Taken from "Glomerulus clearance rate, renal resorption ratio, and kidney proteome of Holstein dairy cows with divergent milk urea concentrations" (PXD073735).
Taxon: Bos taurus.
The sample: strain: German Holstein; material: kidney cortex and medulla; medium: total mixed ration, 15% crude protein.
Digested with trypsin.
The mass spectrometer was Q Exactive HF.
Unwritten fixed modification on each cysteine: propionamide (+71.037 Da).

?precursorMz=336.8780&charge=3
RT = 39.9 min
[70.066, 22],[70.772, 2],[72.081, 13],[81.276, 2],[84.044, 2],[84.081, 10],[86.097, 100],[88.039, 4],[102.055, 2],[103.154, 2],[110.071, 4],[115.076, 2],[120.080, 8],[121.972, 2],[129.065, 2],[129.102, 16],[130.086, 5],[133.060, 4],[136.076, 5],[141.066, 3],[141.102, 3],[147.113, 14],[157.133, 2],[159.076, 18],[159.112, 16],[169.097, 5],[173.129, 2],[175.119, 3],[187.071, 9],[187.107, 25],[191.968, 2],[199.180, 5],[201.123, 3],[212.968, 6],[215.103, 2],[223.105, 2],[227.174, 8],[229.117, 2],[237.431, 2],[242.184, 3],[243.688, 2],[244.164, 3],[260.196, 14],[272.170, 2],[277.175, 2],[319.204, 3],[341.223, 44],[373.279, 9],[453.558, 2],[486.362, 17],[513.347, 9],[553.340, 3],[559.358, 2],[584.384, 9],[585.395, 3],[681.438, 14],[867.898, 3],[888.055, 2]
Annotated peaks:
147.113,y1
244.164,y2
513.347,y4
584.384,y5
681.438,y6
341.223,y6²⁺
229.117,b2
129.102,y1-H2O
130.086,y1-NH3
201.123,a2
141.102,int. PA-CO
169.097,int. PA
187.107,int. DV-CO
215.103,int. DV
70.066,imm. P
72.081,imm. V
84.081,imm. K-NH3
86.097,imm. L/I
88.039,imm. D
Peptide candidates:
  IDVPALRPK (confidence 99%)
PTMs: none | Intensity explained: 62% | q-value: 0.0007 | Organism: Bos taurus